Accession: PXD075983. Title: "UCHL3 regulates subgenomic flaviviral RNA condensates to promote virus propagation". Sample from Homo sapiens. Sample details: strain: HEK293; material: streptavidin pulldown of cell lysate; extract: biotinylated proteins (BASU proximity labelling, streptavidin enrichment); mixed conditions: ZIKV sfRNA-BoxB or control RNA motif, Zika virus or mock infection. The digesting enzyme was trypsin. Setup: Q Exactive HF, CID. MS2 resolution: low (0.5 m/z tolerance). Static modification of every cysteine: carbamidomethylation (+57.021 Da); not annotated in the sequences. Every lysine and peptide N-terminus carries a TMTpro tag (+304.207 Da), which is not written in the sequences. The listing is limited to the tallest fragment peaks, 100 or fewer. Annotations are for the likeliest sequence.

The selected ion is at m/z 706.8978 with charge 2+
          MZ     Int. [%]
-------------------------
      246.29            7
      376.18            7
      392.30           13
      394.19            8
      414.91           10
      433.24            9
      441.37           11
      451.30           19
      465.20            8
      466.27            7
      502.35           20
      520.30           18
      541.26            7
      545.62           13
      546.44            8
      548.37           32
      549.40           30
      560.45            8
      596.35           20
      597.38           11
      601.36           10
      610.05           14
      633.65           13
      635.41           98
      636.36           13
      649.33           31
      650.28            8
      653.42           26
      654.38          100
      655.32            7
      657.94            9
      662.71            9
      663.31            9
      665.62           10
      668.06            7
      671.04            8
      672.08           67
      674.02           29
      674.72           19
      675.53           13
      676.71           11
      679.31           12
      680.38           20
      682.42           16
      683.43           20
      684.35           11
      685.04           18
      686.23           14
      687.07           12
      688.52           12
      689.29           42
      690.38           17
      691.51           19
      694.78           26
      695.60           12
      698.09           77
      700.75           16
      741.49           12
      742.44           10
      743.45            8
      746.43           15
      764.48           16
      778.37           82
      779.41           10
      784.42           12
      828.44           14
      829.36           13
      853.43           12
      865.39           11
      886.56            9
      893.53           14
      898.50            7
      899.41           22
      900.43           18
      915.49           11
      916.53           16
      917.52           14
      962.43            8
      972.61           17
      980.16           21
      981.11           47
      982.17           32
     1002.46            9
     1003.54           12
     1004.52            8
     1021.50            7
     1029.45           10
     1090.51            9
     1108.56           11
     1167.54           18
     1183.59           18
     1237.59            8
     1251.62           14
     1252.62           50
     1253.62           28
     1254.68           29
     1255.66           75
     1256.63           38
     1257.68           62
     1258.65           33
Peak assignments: 451.30 (y1), 635.41 (y3), 764.48 (y4), 893.53 (y5), 1021.50 (y6), 392.30 (b1), 520.30 (b2), 649.33 (b3), 778.37 (b4), 962.43 (b6), 433.24 (y1-H2O), 1003.54 (y6-H2O), 698.09 (p-H2O²⁺), 636.36 (y3+i), 650.28 (b3+i), 779.41 (b4+i), 1004.52 (y6-H2O+i)
Top hit: SQEEPSK, probable
Modifications: only the fixed ones; Formula: C48[13C]14H103N11[15N]4O21; Species: Homo sapiens; Precursor neutral mass: 1411.781 Da